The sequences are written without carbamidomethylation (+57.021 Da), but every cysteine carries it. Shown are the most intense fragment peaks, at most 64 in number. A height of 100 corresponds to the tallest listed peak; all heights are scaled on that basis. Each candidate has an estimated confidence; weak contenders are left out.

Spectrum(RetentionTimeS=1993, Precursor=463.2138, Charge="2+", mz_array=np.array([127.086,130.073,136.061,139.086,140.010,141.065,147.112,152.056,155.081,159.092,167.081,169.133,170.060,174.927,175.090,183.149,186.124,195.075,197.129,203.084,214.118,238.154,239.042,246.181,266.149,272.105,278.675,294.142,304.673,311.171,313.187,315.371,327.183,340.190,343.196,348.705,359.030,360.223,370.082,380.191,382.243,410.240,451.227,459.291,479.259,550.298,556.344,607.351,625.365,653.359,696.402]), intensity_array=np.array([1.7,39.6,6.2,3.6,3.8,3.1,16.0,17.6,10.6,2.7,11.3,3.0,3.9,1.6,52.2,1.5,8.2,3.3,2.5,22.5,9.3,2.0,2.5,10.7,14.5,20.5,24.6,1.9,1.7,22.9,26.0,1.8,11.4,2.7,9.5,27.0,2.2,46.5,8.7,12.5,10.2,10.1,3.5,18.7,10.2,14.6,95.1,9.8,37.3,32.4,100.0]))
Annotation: y1 147.112, y2 246.181, y3 360.223, y4 459.291, y5 556.344, y5^2+ 278.675, b2 203.084, b3 370.082, y3-NH3 343.196, y6-H3PO4 625.365, y6-H3PO4^2+ 313.187, y7-H3PO4 696.402, y7-H3PO4^2+ 348.705, b3-H3PO4 272.105, a2 175.090, internal-PV-CO 169.133, internal-VN-CO 186.124, internal-PV 197.129, internal-VN 214.118, internal-AS(ph) 239.042, internal-PVN 311.171, internal-PVNV 410.240
Candidate peptides:
- MAS(ph)PVNVK | near certain, 99%
PTMs: phosphorylation on S3
Formula: C36H65N10O14PS
Error: -1.0 ppm
Backbone bonds with an ion: 6 of 7
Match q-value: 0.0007
Protein match: Small membrane A-kinase anchor protein (C2orf88, Q9BSF0)
Location: 38-45
Taxon: Homo sapiens

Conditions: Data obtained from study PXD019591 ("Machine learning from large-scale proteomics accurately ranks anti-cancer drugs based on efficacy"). Organism: Homo sapiens. Sample conditions: material: cancer cell line. enzyme=trypsin. Instrument | Q Exactive Plus.